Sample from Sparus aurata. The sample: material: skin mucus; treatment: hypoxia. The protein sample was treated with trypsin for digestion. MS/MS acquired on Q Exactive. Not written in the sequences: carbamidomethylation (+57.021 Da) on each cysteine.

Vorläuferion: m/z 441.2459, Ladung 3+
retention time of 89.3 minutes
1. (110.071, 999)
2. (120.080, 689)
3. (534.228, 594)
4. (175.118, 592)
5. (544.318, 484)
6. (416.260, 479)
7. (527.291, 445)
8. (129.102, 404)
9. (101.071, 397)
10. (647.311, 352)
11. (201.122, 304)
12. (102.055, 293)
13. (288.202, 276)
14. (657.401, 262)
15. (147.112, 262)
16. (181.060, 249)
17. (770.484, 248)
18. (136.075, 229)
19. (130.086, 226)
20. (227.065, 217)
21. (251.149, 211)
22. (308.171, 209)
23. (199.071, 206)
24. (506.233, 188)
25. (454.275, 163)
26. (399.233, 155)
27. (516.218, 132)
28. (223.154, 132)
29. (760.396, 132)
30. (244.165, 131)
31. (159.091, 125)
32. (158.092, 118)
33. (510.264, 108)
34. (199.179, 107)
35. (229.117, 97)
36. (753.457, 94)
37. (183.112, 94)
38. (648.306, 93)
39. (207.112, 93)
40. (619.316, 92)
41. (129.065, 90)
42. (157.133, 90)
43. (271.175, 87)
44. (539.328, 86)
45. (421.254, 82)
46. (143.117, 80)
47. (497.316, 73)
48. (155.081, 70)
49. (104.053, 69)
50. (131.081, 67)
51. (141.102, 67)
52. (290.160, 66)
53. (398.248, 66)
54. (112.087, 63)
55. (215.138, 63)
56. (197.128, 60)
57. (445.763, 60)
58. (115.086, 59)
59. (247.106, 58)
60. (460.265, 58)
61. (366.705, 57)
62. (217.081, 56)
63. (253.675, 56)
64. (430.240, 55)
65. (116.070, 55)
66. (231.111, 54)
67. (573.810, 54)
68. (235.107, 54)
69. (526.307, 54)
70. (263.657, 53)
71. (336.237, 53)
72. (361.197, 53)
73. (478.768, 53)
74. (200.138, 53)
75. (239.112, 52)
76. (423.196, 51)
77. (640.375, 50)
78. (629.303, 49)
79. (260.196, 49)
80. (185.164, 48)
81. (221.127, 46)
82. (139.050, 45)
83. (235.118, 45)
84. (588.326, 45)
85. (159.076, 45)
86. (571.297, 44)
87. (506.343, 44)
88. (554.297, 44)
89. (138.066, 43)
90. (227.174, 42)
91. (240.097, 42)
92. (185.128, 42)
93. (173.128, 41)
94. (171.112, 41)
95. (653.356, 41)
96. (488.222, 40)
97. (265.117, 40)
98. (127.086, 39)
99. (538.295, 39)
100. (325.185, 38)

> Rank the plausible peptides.
EDGLHLIQQIR (0.99)

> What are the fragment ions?
immonium Q	101.071
a1	102.055
immonium H	110.071
immonium R-NH3	112.087
GL-CO internal	143.117
y1-NH3	158.092
GL internal	171.112
y1	175.118
LI-CO internal	199.179
a2	217.081
LH-CO internal	223.154
b2-H2O	227.065
LI internal	227.174
LH internal	251.149
y2-NH3	271.175
y2	288.202
GLH internal	308.171
y3-H2O	398.248
y3-NH3	399.233
y3	416.260
GLHL internal	421.254
DGLH internal	423.196
y7-NH3^2	445.763
y7^2	454.275
y4-H2O	526.307
y4-NH3	527.291
b5-H2O	534.228
y9^2	539.328
y4	544.318
y10-NH3^2	588.326
y5-NH3	640.375
b6-H2O	647.311
y5	657.401
y6-NH3	753.457
b7-H2O	760.396
y6	770.484

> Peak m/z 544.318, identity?
The m/z 544.318 peak is y4, meaning the last 4 residues (QQIR), charge 1+.

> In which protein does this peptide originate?
Ring finger protein 31 (RNF31, A0A671YEL0), residues 504 to 514.

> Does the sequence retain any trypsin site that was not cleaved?
No site was missed.